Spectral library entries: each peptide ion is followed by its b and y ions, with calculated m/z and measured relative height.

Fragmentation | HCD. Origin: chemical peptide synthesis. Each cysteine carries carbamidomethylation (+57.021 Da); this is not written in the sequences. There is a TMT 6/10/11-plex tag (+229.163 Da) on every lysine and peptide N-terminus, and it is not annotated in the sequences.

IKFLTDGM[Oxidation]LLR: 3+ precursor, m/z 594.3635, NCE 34
175.119|364 <y1>
350.760|91 <b2 2+>
424.294|182 <b3 2+>
480.836|273 <b4 2+>
588.873|1000 <b6 2+>
605.344|182 <y5>
617.384|182 <b7 2+>
690.902|182 <b8 2+>
747.444|182 <b9 2+>

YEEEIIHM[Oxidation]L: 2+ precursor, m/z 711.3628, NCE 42
279.137|50 <y2>
393.234|80 <b1>
416.196|50 <y3>
522.276|100 <b2>
572.298|10 <b7 2+>
651.319|230 <b3>
780.361|1000 <b4>
893.445|490 <b5>
1006.529|160 <b6>

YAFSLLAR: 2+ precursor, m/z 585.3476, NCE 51
175.119|990 <y1>
246.156|150 <y2>
359.240|70 <y3>
393.234|680 <b1>
464.271|1000 <b2>
472.324|50 <y4>
559.356|50 <y5>
611.339|760 <b3>
698.371|570 <b4>
706.425|30 <y6>
777.462|50 <y7>
811.455|30 <b5>

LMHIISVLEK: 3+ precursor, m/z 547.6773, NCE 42
306.180|580 <b3 2+>
343.254|210 <b1>
362.723|170 <b4 2+>
376.276|330 <y1>
419.265|30 <b5 2+>
462.781|50 <b6 2+>
474.295|740 <b2>
505.318|360 <y2>
584.369|50 <y8 2+>
611.354|1000 <b3>
618.402|350 <y3>
717.471|80 <y4>
724.438|90 <b4>
804.503|250 <y5>
837.522|10 <b5>
917.587|70 <y6>

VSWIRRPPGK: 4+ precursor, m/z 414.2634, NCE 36
265.679|171 <y3 2+>
313.873|14 <y6 3+>
314.205|243 <y4 2+>
329.239|486 <b1>
343.217|43 <b6 3+>
351.568|43 <y7 3+>
376.276|529 <y1>
392.256|214 <y5 2+>
407.919|29 <b8 3+>
413.594|43 <y8 3+>
416.271|1000 <b2>
426.926|29 <b9 3+>
433.297|857 <y2>
436.271|186 <b5 2+>
442.605|200 <y9 3+>
514.322|57 <b6 2+>
526.848|14 <y7 2+>
530.350|614 <y3>
602.350|514 <b3>
611.375|200 <b8 2+>
627.403|500 <y4>
639.885|71 <b9 2+>
663.404|86 <y9 2+>
715.434|71 <b4>
871.535|43 <b5>

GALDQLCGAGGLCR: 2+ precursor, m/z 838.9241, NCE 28
175.119|160 <y1>
287.192|120 <b1>
335.150|50 <y2>
358.229|200 <b2>
471.313|170 <b3>
505.255|40 <y4>
562.277|60 <y5>
586.340|1000 <b4>
633.314|30 <y6>
690.335|140 <y7>
714.398|160 <b5>
827.482|190 <b6>
850.366|160 <y8>
963.450|100 <y9>
987.513|120 <b7>
1044.535|50 <b8>
1091.508|500 <y10>
1115.572|110 <b9>
1172.593|40 <b10>
1206.535|130 <y11>
1229.615|50 <b11>
1319.620|40 <y12>
1342.699|30 <b12>
1390.657|40 <y13>
1502.729|30 <b13>

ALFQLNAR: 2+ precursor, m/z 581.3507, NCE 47
175.119|780 <y1>
246.156|180 <y2>
301.207|860 <b1>
360.199|90 <y3>
414.291|1000 <b2>
473.283|80 <y4>
561.360|470 <b3>
601.342|40 <y5>
689.418|280 <b4>
748.410|60 <y6>
802.502|30 <b5>
861.494|40 <y7>
916.545|10 <b6>

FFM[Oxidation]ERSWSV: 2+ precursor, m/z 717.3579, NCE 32
118.086|82 <y1>
205.118|608 <y2>
377.239|1000 <b1>
391.198|124 <y3>
478.747|557 <b5 2+>
522.263|237 <b6 2+>
524.307|392 <b2>
615.302|381 <b7 2+>
634.331|598 <y5>
658.818|526 <b8 2+>
671.342|247 <b3>
763.373|175 <y6>
800.385|247 <b4>
1057.477|320 <y8>